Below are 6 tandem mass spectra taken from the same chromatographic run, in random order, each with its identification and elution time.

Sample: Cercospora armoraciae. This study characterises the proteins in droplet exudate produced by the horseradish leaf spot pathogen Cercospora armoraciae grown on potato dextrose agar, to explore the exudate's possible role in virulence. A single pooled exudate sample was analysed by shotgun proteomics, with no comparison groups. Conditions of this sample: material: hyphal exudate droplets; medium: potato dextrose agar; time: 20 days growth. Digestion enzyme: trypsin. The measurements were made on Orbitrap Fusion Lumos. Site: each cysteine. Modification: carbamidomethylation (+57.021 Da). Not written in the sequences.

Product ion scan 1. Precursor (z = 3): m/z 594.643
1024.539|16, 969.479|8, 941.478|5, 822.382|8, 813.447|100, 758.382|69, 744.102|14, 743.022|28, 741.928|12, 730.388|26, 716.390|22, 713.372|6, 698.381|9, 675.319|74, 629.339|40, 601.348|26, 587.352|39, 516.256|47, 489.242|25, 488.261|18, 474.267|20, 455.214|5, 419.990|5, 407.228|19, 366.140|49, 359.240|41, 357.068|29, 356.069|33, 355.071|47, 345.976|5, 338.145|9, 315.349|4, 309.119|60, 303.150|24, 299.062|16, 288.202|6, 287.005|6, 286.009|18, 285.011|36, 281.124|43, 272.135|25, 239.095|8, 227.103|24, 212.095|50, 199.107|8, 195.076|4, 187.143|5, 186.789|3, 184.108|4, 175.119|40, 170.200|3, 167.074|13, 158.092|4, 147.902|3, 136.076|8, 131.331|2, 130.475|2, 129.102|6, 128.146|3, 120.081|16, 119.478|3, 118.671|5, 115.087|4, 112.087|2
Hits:
* RDPFIEPNPELDALR 99%
What each peak is:
immonium R-NH3: 112.087
immonium F: 120.081
y1-NH3: 158.092
y1: 175.119
b2: 272.135
y2: 288.202
y3: 359.240
y7²⁺: 407.228
PELD internal: 455.214
y4: 474.267
a4: 488.261
b4: 516.256
y5: 587.352
a5: 601.348
b5: 629.339
y6-H2O: 698.381
y6: 716.390
a6: 730.388
b6: 758.382
y7: 813.447
a8: 941.478
b8: 969.479
y9: 1024.539
tR = 93.3 min

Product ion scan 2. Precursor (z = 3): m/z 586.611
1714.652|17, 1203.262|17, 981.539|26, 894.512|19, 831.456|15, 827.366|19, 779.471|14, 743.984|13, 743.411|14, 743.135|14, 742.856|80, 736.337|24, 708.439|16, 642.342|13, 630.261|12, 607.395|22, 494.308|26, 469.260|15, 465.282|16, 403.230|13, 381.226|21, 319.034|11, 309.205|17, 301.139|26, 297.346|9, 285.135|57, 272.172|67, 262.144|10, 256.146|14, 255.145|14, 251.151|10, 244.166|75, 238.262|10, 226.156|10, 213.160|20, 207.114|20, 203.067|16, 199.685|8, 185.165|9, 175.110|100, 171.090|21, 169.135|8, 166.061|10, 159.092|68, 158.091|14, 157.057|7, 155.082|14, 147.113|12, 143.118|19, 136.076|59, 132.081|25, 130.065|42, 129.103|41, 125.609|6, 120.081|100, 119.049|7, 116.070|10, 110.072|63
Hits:
* DSM[+15.9949]SGPWSDATLLHPK 95%
What each peak is:
immonium H: 110.072
y1-H2O: 129.103
y1: 147.113
immonium W: 159.092
b2: 203.067
y2-H2O: 226.156
y2: 244.166
y3: 381.226
TLLH internal: 465.282
y4: 494.308
y5: 607.395
y6: 708.439
y7: 779.471
y8: 894.512
y9: 981.539
tR = 86.3 min

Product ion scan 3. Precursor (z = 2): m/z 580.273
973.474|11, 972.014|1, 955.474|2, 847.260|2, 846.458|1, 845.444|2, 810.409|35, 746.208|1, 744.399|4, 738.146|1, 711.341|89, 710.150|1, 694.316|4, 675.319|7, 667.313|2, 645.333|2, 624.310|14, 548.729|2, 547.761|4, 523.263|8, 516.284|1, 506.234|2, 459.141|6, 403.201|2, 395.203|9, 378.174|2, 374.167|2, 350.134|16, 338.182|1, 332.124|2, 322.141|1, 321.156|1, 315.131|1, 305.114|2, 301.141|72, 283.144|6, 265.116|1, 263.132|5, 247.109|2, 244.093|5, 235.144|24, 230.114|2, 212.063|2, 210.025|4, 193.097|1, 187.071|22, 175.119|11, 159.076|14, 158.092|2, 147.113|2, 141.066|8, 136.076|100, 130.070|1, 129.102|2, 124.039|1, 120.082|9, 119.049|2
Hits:
* GEYVSTQGYR 99%
What each peak is:
immonium Y: 136.076
y1-NH3: 158.092
a2: 159.076
y1: 175.119
b2: 187.071
TQ internal: 230.114
y2-NH3: 321.156
a3: 322.141
b3-H2O: 332.124
y2: 338.182
b3: 350.134
STQG internal: 374.167
y3-NH3: 378.174
y3: 395.203
y4-NH3: 506.234
y4: 523.263
y5: 624.310
y6-NH3: 694.316
y6: 711.341
y7: 810.409
y8: 973.474
tR = 49.5 min

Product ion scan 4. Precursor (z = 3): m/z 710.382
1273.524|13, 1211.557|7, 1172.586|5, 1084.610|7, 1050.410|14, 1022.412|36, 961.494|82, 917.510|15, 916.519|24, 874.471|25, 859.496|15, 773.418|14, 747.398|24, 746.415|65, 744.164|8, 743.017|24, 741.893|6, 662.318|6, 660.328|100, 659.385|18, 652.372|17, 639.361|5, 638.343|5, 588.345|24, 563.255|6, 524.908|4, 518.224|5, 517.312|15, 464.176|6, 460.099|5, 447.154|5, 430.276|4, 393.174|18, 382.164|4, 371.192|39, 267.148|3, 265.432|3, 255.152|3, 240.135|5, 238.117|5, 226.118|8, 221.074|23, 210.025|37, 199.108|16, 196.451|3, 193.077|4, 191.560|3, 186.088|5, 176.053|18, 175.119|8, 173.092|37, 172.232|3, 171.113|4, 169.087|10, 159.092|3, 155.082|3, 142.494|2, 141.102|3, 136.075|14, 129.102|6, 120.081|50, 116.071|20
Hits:
* ANYDVVIVGGGPAGLSAASALAR 99%
What each peak is:
immonium Y: 136.075
y1: 175.119
b2: 186.088
GPA internal: 226.118
y4: 430.276
b4-NH3: 447.154
b4: 464.176
y5: 517.312
b5: 563.255
y6: 588.345
y7: 659.385
b6: 662.318
y8: 746.415
y9: 859.496
b8: 874.471
y10: 916.519
y12: 1084.610
tR = 111.2 min

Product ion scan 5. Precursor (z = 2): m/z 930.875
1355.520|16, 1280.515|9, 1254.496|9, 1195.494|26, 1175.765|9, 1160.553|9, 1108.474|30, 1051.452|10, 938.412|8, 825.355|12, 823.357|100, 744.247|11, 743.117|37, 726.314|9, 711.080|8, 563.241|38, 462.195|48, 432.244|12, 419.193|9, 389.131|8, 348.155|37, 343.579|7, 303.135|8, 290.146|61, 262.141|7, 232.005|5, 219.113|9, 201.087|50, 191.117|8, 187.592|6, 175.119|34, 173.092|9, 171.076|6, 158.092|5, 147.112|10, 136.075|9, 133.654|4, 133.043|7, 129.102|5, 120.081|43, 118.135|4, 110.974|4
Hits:
* AEFASCSGNNPYTGDDR 99%
What each peak is:
immonium F: 120.081
immonium C(cam): 133.043
immonium Y: 136.075
y1-NH3: 158.092
a2: 173.092
y1: 175.119
FA-CO internal: 191.117
b2: 201.087
FA internal: 219.113
y2: 290.146
b3: 348.155
TGDD internal: 389.131
b4: 419.193
y4: 462.195
y5: 563.241
y6: 726.314
y7: 823.357
y9: 1051.452
y10: 1108.474
y11: 1195.494
b12-H2O: 1280.515
y12: 1355.520
tR = 61.0 min

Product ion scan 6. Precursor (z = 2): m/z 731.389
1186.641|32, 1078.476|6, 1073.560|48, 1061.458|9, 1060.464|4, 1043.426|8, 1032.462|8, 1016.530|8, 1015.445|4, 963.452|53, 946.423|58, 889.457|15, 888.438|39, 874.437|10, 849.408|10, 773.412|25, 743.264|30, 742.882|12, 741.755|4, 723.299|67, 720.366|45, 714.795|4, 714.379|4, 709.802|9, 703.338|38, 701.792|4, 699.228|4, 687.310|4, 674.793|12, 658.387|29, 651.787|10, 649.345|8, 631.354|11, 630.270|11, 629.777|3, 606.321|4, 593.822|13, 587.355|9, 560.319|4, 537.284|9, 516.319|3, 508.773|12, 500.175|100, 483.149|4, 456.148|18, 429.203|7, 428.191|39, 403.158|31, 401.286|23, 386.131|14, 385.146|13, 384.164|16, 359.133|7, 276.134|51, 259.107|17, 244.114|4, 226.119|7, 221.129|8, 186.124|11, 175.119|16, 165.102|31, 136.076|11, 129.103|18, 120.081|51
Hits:
* FQLGKDDAADLIR 99%
What each peak is:
immonium F: 120.081
y1: 175.119
b2-NH3: 259.107
b2: 276.134
y3: 401.286
b8-H2O²⁺: 429.203
y9²⁺: 508.773
y4: 516.319
y10²⁺: 537.284
y5: 587.355
y11²⁺: 593.822
y12-NH3²⁺: 649.345
y6: 658.387
y7: 773.412
y8: 888.438
y9: 1016.530
y10: 1073.560
y11: 1186.641
tR = 84.5 min